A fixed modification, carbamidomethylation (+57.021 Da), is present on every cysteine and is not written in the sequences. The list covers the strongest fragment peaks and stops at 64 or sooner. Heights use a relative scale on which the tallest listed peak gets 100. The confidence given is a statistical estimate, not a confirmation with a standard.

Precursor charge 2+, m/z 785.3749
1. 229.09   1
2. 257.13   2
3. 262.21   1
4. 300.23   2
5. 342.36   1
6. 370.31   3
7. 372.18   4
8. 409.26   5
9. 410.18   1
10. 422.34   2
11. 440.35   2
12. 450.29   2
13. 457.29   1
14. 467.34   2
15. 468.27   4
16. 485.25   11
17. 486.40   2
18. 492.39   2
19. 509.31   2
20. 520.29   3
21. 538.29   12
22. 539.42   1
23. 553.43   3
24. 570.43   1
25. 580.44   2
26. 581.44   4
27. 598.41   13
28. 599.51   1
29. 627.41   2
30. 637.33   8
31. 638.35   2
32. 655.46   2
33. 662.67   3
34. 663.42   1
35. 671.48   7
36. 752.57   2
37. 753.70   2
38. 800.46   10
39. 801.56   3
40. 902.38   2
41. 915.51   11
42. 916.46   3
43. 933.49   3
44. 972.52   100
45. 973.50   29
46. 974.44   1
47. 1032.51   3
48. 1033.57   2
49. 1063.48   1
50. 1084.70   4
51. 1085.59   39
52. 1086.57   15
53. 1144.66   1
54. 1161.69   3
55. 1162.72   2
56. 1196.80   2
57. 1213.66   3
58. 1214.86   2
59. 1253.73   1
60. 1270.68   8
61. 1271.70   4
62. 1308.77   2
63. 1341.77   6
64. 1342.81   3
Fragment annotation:
972.52  y8
1085.59  y9
973.50  y8+i
1086.57  y9+i
598.41  b6
538.29  y4
485.25  b5
915.51  y7
800.46  y6
1270.68  y11
671.48  y12(2+)
1341.77  y12
409.26  y3
581.44  b6-NH3
468.27  b5-NH3
1271.70  y11+i
1213.66  y10
1032.51  b10
520.29  y4-H2O
1342.81  y12+i
801.56  y6+i
1161.69  b11
933.49  b9
467.34  b5-H2O
580.44  b6-H2O
655.46  b7
486.40  b5+i
1162.72  b11+i
1033.57  b10+i
410.18  y3+i
262.21  y2
599.51  b6+i
539.42  y4+i
Possible sequences:
1. IDAGQIGDYVEFDK - confident
Modifications: none; Molecular formula: C70H104N16O25; Calculated mass: 1568.7359 Da; Precursor mass error: -0.4 ppm; Matched intensity: 82%; Cleavages seen: 11 of 13; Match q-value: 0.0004; Protein match: P110 membrane protein (p110, Q600G1); Residues: 706-719; Stretches of unproven order: I1-D2, D13-K14

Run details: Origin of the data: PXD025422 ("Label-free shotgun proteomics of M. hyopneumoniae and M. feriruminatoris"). Organisms in this study: Mesomycoplasma hyopneumoniae 232 and Mycoplasma feriruminatoris. The peptides result from digestion with trypsin. Which instrument and fragmentation? LTQ Orbitrap Velos and CID. MS2 resolution: low (0.5 m/z tolerance).